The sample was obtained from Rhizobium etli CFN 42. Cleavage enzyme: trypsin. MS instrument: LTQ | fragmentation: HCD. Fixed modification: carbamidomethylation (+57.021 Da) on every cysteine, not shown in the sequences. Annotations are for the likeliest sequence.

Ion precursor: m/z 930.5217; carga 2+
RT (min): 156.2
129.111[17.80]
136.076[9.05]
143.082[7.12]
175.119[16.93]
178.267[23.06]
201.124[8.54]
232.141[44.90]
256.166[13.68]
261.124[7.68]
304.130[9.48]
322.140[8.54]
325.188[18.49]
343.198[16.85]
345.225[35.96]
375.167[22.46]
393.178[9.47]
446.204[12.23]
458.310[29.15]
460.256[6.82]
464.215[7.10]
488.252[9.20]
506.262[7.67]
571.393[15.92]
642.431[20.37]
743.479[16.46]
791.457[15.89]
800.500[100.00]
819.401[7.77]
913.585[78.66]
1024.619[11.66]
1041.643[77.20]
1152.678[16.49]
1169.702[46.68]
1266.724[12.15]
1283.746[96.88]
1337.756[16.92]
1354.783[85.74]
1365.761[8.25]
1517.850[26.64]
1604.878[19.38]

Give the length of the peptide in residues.
18 residues long.

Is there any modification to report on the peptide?
Negative.

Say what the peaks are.
175.119 is y1 +R, 232.141 is y2 +G, 345.225 is y3 +L, 458.310 is y4 +L, 571.393 is y5 +L, 642.431 is y6 +A, 743.479 is y7 +T, 800.500 is y8 +G, 913.585 is y9 +L, 1041.643 is y10 +Q, 1169.702 is y11 +Q, 1283.746 is y12 +N, 1354.783 is y13 +A, 1517.850 is y14 +Y, 1604.878 is y15 +S, 143.082 is b2 +AA, 256.166 is b3 +L, 343.198 is b4 +S, 506.262 is b5 +Y, 819.401 is b8 +ANQ, 1024.619 is y10-NH3, 1152.678 is y11-NH3, 1266.724 is y12-NH3, 1337.756 is y13-NH3, 325.188 is b4-H2O, 488.252 is b5-H2O, 201.124 is int(LS), 304.130 is int(SYA-H2O), 322.140 is int(SYA), 136.076 is immonium Y

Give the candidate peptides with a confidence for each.
AALSYANQQLGTALLLGR
Probability correct: 99%

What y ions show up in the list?
y1, y2, y3, y4, y5, y6, y7, y8, y9, y10, y11, y12, y13, y14 and y15.

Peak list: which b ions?
b2, b3, b4, b5 and b8.

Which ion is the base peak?
It is y8 at m/z 800.500: the last 8 residues (GTALLLGR), charge 1+.